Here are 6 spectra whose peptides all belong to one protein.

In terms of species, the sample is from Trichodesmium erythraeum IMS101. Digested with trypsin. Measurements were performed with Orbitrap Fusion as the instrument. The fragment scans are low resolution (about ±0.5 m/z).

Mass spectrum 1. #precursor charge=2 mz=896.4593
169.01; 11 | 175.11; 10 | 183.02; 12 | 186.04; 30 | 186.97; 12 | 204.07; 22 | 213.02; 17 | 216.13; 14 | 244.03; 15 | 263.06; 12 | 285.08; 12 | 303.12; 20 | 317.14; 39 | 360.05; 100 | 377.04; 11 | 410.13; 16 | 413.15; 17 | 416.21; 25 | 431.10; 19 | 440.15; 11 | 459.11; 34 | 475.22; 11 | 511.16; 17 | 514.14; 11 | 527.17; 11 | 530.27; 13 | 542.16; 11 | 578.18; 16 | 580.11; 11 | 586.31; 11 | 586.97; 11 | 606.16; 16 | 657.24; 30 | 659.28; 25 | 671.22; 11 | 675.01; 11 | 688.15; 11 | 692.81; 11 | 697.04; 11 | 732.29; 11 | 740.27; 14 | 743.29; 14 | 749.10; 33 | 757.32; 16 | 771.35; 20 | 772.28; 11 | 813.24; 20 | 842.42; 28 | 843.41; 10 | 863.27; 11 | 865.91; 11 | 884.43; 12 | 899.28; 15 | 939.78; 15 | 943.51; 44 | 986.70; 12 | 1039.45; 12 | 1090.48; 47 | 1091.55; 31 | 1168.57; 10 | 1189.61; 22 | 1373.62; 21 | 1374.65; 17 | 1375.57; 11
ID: GWPDM[Oxidation]VFTANAGLVLGK
Confidence: 0.99
Ions assigned:
169.01; 11 [none] | 175.11; 10 [none] | 183.02; 12 [none] | 186.04; 30 [y2-H2O] | 186.97; 12 [none] | 204.07; 22 [y2] | 213.02; 17 [none] | 216.13; 14 [a2] | 244.03; 15 [b2] | 263.06; 12 [none] | 285.08; 12 [none] | 303.12; 20 [none] | 317.14; 39 [y3] | 360.05; 100 [none] | 377.04; 11 [none] | 410.13; 16 [none] | 413.15; 17 [none] | 416.21; 25 [y4] | 431.10; 19 [none] | 440.15; 11 [none] | 459.11; 34 [none] | 475.22; 11 [none] | 511.16; 17 [none] | 514.14; 11 [none] | 527.17; 11 [none] | 530.27; 13 [none] | 542.16; 11 [none] | 578.18; 16 [none] | 580.11; 11 [none] | 586.31; 11 [y6] | 586.97; 11 [none] | 606.16; 16 [none] | 657.24; 30 [y7] | 659.28; 25 [none] | 671.22; 11 [none] | 675.01; 11 [none] | 688.15; 11 [none] | 692.81; 11 [none] | 697.04; 11 [none] | 732.29; 11 [none] | 740.27; 14 [none] | 743.29; 14 [none] | 749.10; 33 [none] | 757.32; 16 [none] | 771.35; 20 [y8] | 772.28; 11 [y8 isotope] | 813.24; 20 [none] | 842.42; 28 [y9] | 843.41; 10 [y9 isotope] | 863.27; 11 [none] | 865.91; 11 [none] | 884.43; 12 [none] | 899.28; 15 [none] | 939.78; 15 [none] | 943.51; 44 [y10] | 986.70; 12 [none] | 1039.45; 12 [none] | 1090.48; 47 [y11] | 1091.55; 31 [y11 isotope] | 1168.57; 10 [none] | 1189.61; 22 [y12] | 1373.62; 21 [none] | 1374.65; 17 [none] | 1375.57; 11 [none]

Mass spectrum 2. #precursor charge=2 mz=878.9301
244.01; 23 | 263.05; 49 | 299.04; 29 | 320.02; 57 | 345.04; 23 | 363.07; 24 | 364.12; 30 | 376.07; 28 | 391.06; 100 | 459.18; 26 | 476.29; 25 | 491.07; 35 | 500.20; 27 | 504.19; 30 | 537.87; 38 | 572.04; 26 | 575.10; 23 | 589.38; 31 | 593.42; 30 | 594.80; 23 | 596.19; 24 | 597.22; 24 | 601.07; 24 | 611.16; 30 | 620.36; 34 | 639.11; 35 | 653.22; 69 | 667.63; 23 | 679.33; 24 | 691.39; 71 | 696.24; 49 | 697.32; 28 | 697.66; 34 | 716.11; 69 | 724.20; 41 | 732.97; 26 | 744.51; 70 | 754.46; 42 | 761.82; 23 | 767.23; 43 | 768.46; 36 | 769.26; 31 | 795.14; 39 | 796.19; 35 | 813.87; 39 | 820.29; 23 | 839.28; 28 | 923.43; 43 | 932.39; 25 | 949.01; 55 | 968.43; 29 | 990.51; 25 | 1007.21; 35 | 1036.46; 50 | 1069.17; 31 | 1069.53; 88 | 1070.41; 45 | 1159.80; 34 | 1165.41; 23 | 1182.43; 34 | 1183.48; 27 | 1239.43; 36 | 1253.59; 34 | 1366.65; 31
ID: M[Oxidation]DGAIAITEADGHIQAK
Confidence: 0.99
Ions assigned:
244.01; 23 [none] | 263.05; 49 [b2] | 299.04; 29 [none] | 320.02; 57 [b3] | 345.04; 23 [none] | 363.07; 24 [a4] | 364.12; 30 [none] | 376.07; 28 [none] | 391.06; 100 [b4] | 459.18; 26 [y4] | 476.29; 25 [none] | 491.07; 35 [none] | 500.20; 27 [none] | 504.19; 30 [b5] | 537.87; 38 [none] | 572.04; 26 [none] | 575.10; 23 [b6] | 589.38; 31 [none] | 593.42; 30 [none] | 594.80; 23 [none] | 596.19; 24 [y5] | 597.22; 24 [none] | 601.07; 24 [none] | 611.16; 30 [none] | 620.36; 34 [none] | 639.11; 35 [none] | 653.22; 69 [y6] | 667.63; 23 [none] | 679.33; 24 [none] | 691.39; 71 [none] | 696.24; 49 [none] | 697.32; 28 [none] | 697.66; 34 [none] | 716.11; 69 [none] | 724.20; 41 [none] | 732.97; 26 [none] | 744.51; 70 [none] | 754.46; 42 [none] | 761.82; 23 [none] | 767.23; 43 [none] | 768.46; 36 [none] | 769.26; 31 [none] | 795.14; 39 [none] | 796.19; 35 [none] | 813.87; 39 [none] | 820.29; 23 [none] | 839.28; 28 [y8] | 923.43; 43 [none] | 932.39; 25 [none] | 949.01; 55 [none] | 968.43; 29 [y9] | 990.51; 25 [none] | 1007.21; 35 [none] | 1036.46; 50 [none] | 1069.17; 31 [none] | 1069.53; 88 [y10] | 1070.41; 45 [y10 isotope] | 1159.80; 34 [none] | 1165.41; 23 [none] | 1182.43; 34 [y11] | 1183.48; 27 [y11 isotope] | 1239.43; 36 [none] | 1253.59; 34 [y12] | 1366.65; 31 [y13]

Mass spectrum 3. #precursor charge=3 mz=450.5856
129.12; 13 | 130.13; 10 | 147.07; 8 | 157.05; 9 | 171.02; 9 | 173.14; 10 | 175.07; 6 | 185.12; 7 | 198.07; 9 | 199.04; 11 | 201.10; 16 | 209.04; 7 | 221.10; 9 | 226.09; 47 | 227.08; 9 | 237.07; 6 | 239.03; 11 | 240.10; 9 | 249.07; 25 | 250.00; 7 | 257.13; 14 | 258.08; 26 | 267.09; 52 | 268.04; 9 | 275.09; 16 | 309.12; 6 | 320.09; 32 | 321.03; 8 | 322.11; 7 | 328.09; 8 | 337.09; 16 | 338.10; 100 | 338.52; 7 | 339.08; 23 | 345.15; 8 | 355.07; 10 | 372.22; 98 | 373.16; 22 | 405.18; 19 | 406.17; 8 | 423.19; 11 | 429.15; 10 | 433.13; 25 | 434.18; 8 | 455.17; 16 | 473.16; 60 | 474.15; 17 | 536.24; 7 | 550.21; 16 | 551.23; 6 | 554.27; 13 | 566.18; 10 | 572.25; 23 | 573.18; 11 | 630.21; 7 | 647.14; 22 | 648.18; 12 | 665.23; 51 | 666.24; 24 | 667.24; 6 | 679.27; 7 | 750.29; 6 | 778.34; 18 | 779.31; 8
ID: EHAIVDLVTPQK
Confidence: 0.99
Ions assigned:
129.12; 13 [none] | 130.13; 10 [none] | 147.07; 8 [y1] | 157.05; 9 [none] | 171.02; 9 [none] | 173.14; 10 [none] | 175.07; 6 [none] | 185.12; 7 [none] | 198.07; 9 [none] | 199.04; 11 [none] | 201.10; 16 [none] | 209.04; 7 [none] | 221.10; 9 [none] | 226.09; 47 [b4++] | 227.08; 9 [none] | 237.07; 6 [y4++] | 239.03; 11 [a2] | 240.10; 9 [none] | 249.07; 25 [b2-H2O] | 250.00; 7 [none] | 257.13; 14 [y2-H2O] | 258.08; 26 [y2-NH3] | 267.09; 52 [b2] | 268.04; 9 [none] | 275.09; 16 [y2] | 309.12; 6 [none] | 320.09; 32 [b3-H2O] | 321.03; 8 [none] | 322.11; 7 [none] | 328.09; 8 [none] | 337.09; 16 [none] | 338.10; 100 [b3] | 338.52; 7 [none] | 339.08; 23 [none] | 345.15; 8 [none] | 355.07; 10 [none] | 372.22; 98 [y3] | 373.16; 22 [y3 isotope] | 405.18; 19 [none] | 406.17; 8 [none] | 423.19; 11 [a4] | 429.15; 10 [none] | 433.13; 25 [b4-H2O] | 434.18; 8 [b4-H2O isotope] | 455.17; 16 [y4-H2O] | 473.16; 60 [y4] | 474.15; 17 [y4 isotope] | 536.24; 7 [none] | 550.21; 16 [b5] | 551.23; 6 [b5 isotope] | 554.27; 13 [y5-H2O] | 566.18; 10 [none] | 572.25; 23 [y5] | 573.18; 11 [y5 isotope] | 630.21; 7 [none] | 647.14; 22 [none] | 648.18; 12 [none] | 665.23; 51 [b6] | 666.24; 24 [b6 isotope] | 667.24; 6 [none] | 679.27; 7 [none] | 750.29; 6 [none] | 778.34; 18 [b7] | 779.31; 8 [b7 isotope]

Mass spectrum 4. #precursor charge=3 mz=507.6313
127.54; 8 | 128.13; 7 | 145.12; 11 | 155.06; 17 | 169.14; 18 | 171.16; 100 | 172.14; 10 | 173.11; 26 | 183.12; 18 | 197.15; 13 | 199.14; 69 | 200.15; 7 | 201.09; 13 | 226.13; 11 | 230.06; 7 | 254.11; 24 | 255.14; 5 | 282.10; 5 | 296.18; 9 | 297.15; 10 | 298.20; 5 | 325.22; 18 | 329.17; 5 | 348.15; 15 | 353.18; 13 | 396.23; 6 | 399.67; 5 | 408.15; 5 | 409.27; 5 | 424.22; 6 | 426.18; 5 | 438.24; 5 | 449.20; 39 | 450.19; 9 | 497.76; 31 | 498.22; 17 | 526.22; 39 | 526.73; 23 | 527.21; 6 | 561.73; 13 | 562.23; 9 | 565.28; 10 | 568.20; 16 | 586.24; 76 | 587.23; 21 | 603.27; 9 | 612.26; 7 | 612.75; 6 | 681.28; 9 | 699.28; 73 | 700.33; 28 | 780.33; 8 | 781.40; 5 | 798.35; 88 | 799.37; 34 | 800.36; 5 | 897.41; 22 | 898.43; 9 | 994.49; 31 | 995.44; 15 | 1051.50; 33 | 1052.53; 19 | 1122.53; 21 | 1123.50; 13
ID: VVVTAGPVVIHTGGSK
Confidence: 0.99
Ions assigned:
127.54; 8 [none] | 128.13; 7 [none] | 145.12; 11 [none] | 155.06; 17 [none] | 169.14; 18 [none] | 171.16; 100 [a2] | 172.14; 10 [none] | 173.11; 26 [none] | 183.12; 18 [none] | 197.15; 13 [none] | 199.14; 69 [b2] | 200.15; 7 [none] | 201.09; 13 [none] | 226.13; 11 [none] | 230.06; 7 [none] | 254.11; 24 [none] | 255.14; 5 [none] | 282.10; 5 [none] | 296.18; 9 [none] | 297.15; 10 [none] | 298.20; 5 [none] | 325.22; 18 [none] | 329.17; 5 [none] | 348.15; 15 [y4] | 353.18; 13 [b8-H2O++] | 396.23; 6 [none] | 399.67; 5 [y8++] | 408.15; 5 [none] | 409.27; 5 [none] | 424.22; 6 [none] | 426.18; 5 [none] | 438.24; 5 [none] | 449.20; 39 [y5] | 450.19; 9 [y5 isotope] | 497.76; 31 [y10++] | 498.22; 17 [none] | 526.22; 39 [y11++] | 526.73; 23 [none] | 527.21; 6 [none] | 561.73; 13 [y12++] | 562.23; 9 [none] | 565.28; 10 [none] | 568.20; 16 [y6-H2O] | 586.24; 76 [y6] | 587.23; 21 [none] | 603.27; 9 [y13-H2O++] | 612.26; 7 [y13++] | 612.75; 6 [none] | 681.28; 9 [y7-H2O] | 699.28; 73 [y7] | 700.33; 28 [y7 isotope] | 780.33; 8 [y8-H2O] | 781.40; 5 [y8-H2O isotope] | 798.35; 88 [y8] | 799.37; 34 [y8 isotope] | 800.36; 5 [none] | 897.41; 22 [y9] | 898.43; 9 [y9 isotope] | 994.49; 31 [y10] | 995.44; 15 [y10 isotope] | 1051.50; 33 [y11] | 1052.53; 19 [y11 isotope] | 1122.53; 21 [y12] | 1123.50; 13 [y12 isotope]

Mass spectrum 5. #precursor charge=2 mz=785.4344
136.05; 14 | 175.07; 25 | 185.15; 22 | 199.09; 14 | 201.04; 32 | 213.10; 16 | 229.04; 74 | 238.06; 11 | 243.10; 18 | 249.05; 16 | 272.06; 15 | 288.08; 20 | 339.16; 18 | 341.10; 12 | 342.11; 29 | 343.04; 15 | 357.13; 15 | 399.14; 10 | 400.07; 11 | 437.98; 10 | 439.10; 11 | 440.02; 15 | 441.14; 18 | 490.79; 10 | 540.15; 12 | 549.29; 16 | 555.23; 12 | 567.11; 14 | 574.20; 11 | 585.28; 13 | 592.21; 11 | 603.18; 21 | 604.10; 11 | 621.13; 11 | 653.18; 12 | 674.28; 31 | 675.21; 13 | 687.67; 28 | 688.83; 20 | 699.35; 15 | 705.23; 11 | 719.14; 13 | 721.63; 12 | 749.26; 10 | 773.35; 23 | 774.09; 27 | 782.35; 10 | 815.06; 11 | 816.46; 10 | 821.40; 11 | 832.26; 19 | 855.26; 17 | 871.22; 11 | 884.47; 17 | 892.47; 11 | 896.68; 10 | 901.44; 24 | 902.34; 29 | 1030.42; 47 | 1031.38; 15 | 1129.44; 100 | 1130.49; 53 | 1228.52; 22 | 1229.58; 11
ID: VELVVEQVAWELR
Confidence: 0.99
Ions assigned:
136.05; 14 [none] | 175.07; 25 [y1] | 185.15; 22 [none] | 199.09; 14 [none] | 201.04; 32 [a2] | 213.10; 16 [none] | 229.04; 74 [b2] | 238.06; 11 [none] | 243.10; 18 [none] | 249.05; 16 [none] | 272.06; 15 [none] | 288.08; 20 [y2] | 339.16; 18 [none] | 341.10; 12 [none] | 342.11; 29 [b3] | 343.04; 15 [none] | 357.13; 15 [none] | 399.14; 10 [y3-H2O] | 400.07; 11 [none] | 437.98; 10 [none] | 439.10; 11 [none] | 440.02; 15 [none] | 441.14; 18 [b4] | 490.79; 10 [none] | 540.15; 12 [b5] | 549.29; 16 [none] | 555.23; 12 [none] | 567.11; 14 [none] | 574.20; 11 [none] | 585.28; 13 [none] | 592.21; 11 [none] | 603.18; 21 [y4] | 604.10; 11 [y4 isotope] | 621.13; 11 [none] | 653.18; 12 [none] | 674.28; 31 [y5] | 675.21; 13 [y5 isotope] | 687.67; 28 [none] | 688.83; 20 [none] | 699.35; 15 [none] | 705.23; 11 [none] | 719.14; 13 [none] | 721.63; 12 [none] | 749.26; 10 [none] | 773.35; 23 [y6] | 774.09; 27 [none] | 782.35; 10 [none] | 815.06; 11 [none] | 816.46; 10 [none] | 821.40; 11 [none] | 832.26; 19 [none] | 855.26; 17 [none] | 871.22; 11 [none] | 884.47; 17 [none] | 892.47; 11 [none] | 896.68; 10 [none] | 901.44; 24 [y7] | 902.34; 29 [none] | 1030.42; 47 [y8] | 1031.38; 15 [y8 isotope] | 1129.44; 100 [y9] | 1130.49; 53 [y9 isotope] | 1228.52; 22 [y10] | 1229.58; 11 [y10 isotope]

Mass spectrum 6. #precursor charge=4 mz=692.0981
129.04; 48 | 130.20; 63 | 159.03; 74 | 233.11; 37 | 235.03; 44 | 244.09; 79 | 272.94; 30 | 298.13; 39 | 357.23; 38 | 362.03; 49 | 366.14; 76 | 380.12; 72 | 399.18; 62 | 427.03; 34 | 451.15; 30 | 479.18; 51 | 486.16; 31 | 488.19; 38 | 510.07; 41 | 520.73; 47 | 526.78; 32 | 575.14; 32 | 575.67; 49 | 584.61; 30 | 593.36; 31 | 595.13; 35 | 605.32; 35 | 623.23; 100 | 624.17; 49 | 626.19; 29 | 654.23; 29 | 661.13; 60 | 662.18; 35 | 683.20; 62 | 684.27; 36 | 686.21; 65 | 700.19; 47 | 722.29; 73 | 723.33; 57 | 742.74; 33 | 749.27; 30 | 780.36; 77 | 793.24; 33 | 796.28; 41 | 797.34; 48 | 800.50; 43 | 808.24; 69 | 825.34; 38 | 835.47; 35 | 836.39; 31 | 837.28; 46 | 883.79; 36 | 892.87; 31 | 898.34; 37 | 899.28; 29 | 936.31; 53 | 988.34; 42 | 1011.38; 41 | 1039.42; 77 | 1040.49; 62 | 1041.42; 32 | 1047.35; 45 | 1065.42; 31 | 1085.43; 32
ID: [Gln->pyro-Glu]-QGEEPHFKEWFLSQGFIVHELPK
Confidence: 0.99
Ions assigned:
129.04; 48 [y1-H2O] | 130.20; 63 [none] | 159.03; 74 [imm W] | 233.11; 37 [none] | 235.03; 44 [none] | 244.09; 79 [y2] | 272.94; 30 [none] | 298.13; 39 [none] | 357.23; 38 [y3] | 362.03; 49 [none] | 366.14; 76 [none] | 380.12; 72 [none] | 399.18; 62 [none] | 427.03; 34 [b4] | 451.15; 30 [none] | 479.18; 51 [none] | 486.16; 31 [y4] | 488.19; 38 [none] | 510.07; 41 [none] | 520.73; 47 [none] | 526.78; 32 [none] | 575.14; 32 [none] | 575.67; 49 [none] | 584.61; 30 [y10++] | 593.36; 31 [none] | 595.13; 35 [none] | 605.32; 35 [none] | 623.23; 100 [y5] | 624.17; 49 [y5 isotope] | 626.19; 29 [b10++] | 654.23; 29 [none] | 661.13; 60 [b6] | 662.18; 35 [none] | 683.20; 62 [none] | 684.27; 36 [none] | 686.21; 65 [none] | 700.19; 47 [b11++] | 722.29; 73 [y6] | 723.33; 57 [none] | 742.74; 33 [none] | 749.27; 30 [none] | 780.36; 77 [none] | 793.24; 33 [none] | 796.28; 41 [none] | 797.34; 48 [none] | 800.50; 43 [none] | 808.24; 69 [b7] | 825.34; 38 [none] | 835.47; 35 [y7] | 836.39; 31 [none] | 837.28; 46 [none] | 883.79; 36 [none] | 892.87; 31 [none] | 898.34; 37 [none] | 899.28; 29 [none] | 936.31; 53 [b8] | 988.34; 42 [none] | 1011.38; 41 [none] | 1039.42; 77 [y9] | 1040.49; 62 [y9 isotope] | 1041.42; 32 [none] | 1047.35; 45 [none] | 1065.42; 31 [b9] | 1085.43; 32 [none]

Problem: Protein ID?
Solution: ornithine cyclodeaminase (Tery_4659, Q10VU6).

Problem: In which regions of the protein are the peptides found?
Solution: EHAIVDLVTPQK (50-61), GWPDMVFTANAGLVLGK (62-78), QGEEPHFKEWFLSQGFIVHELPK (91-113), MDGAIAITEADGHIQAK (404-420), VELVVEQVAWELR (470-482), VVVTAGPVVIHTGGSK (491-506).

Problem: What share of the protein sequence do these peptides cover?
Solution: Coverage: 98 of 703 residues, 14%.